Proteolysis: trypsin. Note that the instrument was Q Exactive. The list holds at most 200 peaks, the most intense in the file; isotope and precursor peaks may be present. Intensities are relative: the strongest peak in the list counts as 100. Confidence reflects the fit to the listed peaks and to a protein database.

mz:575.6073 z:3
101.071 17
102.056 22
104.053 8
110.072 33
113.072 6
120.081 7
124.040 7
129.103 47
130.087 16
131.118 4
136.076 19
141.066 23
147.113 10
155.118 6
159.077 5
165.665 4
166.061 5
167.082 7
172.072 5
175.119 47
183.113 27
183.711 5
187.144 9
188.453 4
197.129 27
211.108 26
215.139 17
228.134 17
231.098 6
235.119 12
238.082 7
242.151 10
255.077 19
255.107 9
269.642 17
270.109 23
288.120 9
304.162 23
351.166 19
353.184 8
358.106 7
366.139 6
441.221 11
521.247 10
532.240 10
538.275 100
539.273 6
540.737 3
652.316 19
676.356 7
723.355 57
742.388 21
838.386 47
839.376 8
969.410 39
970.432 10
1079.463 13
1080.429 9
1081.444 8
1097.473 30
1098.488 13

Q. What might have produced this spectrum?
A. LNGTEIQMDANPHER, probability 0.99

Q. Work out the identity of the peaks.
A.
imm. Q	101.07
imm. E	102.06
imm. M	104.05
imm. H	110.07
int. GT-H2O	141.07
int. GT	159.08
int. NG	172.07
y1	175.12
b2-NH3	211.11
b2	228.13
int. TE	231.10
int. PH	235.12
int. IQ	242.15
y4(2+)	269.64
int. GTE-H2O	270.11
int. GTE	288.12
y2	304.16
y3	441.22
y4-NH3	521.25
y4	538.28
y4 M+1	539.27
y9-NH3(2+)	540.74
y5	652.32
y6	723.36
y7	838.39
y9-H2O	1079.46
y9	1097.47

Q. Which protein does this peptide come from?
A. [2Fe-2S]-binding domain-containing protein (FUT82_16255, A0AAE6IVZ6, Treponema phagedenis), residues 19 to 33; it is shared, with other genes numbering 1.